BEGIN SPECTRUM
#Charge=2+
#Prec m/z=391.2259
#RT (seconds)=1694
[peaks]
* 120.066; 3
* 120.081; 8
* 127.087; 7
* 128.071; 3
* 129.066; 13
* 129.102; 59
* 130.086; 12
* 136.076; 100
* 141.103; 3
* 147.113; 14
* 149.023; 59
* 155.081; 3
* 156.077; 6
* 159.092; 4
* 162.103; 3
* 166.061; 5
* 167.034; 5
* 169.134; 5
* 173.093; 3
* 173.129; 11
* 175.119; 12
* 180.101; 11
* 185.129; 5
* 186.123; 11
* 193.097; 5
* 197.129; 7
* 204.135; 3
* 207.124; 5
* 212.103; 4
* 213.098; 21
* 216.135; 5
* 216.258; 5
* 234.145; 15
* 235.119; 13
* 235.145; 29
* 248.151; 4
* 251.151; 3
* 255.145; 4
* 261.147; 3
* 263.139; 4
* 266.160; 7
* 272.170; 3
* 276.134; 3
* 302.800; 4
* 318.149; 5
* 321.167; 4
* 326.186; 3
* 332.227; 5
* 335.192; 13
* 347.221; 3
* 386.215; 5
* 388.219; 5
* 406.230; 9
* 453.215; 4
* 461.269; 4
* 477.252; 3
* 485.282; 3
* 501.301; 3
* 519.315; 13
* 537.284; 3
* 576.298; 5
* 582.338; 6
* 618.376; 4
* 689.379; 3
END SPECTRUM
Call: YVIATSK
Confidence: very high, 99%
Elemental formula: C36H60N8O11 | Mass error: -1.2 ppm | Neutral mass: 780.437 Da
Peaks accounted for: 147.113 y1; 234.145 y2; 335.192 y3; 406.230 y4; 519.315 y5; 618.376 y6; 263.139 b2; 129.102 y1-H2O; 130.086 y1-NH3; 216.135 y2-H2O; 388.219 y4-H2O; 501.301 y5-H2O; 251.151 y5-H2O 2+; 235.145 a2; 136.076 imm Y

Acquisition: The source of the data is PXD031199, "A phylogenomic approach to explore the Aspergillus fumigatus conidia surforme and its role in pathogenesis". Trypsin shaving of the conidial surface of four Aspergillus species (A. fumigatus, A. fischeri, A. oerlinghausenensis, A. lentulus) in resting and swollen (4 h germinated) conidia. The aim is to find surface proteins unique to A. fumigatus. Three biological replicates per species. The sample: material: conidial surface peptides (trypsin shaving); medium: potato dextrose agar. Digest: trypsin. The measurements were made on Q Exactive HF.